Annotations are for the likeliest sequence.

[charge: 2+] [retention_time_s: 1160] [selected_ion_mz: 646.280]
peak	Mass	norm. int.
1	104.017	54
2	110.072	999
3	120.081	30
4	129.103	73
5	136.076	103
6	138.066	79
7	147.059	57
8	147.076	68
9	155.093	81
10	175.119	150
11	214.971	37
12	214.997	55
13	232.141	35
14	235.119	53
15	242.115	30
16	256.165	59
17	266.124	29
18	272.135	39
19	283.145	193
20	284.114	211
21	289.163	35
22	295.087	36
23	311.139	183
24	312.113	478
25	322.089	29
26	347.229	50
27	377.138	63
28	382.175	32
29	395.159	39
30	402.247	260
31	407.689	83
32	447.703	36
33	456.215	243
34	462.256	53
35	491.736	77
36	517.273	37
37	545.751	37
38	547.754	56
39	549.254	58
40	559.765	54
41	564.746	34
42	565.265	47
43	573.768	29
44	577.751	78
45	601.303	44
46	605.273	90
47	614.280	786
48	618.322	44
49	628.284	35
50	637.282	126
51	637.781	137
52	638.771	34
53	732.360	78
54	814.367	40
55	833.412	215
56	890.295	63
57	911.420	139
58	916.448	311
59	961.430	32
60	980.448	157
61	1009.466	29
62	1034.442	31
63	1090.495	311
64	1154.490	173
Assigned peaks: immonium H at 110.07 | prec-CH4SO++ at 614.28 | b2 at 312.11 | y8-CH4SO at 916.45 | y9-CH4SO at 1090.50 | y3 at 402.25 | y7 at 833.41 | y9 at 1154.49 | y8 at 980.45 | y1 at 175.12 | y6 at 732.36 | y9++ at 577.75 | y5 at 618.32 | y2-NH3 at 272.14 | y4 at 517.27 | y9-CH4SO++ at 545.75 | y2 at 289.16 | internal-C[+71.0371]M[+15.9949] at 322.09
Interpretation: HC[+71.0371]M[+15.9949]TNTDLNR
Estimated probability: 90%
Modified residues: propionamide on C2 and oxidation on M3; Explained intensity: 57%; Bonds covered: 9 of 9; Organism: Ectocarpus siliculosus; Order taken from the database: none

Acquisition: The specimen is from Ectocarpus siliculosus. Conditions of this sample: strain: Ec32; material: histones from isolated nuclei; extract: acid-extracted histones, SDS-PAGE gel band, protease digest. Protein digestion was performed with trypsin. The mass spectrometer used was Q Exactive HF-X, with HCD as the fragmentation method.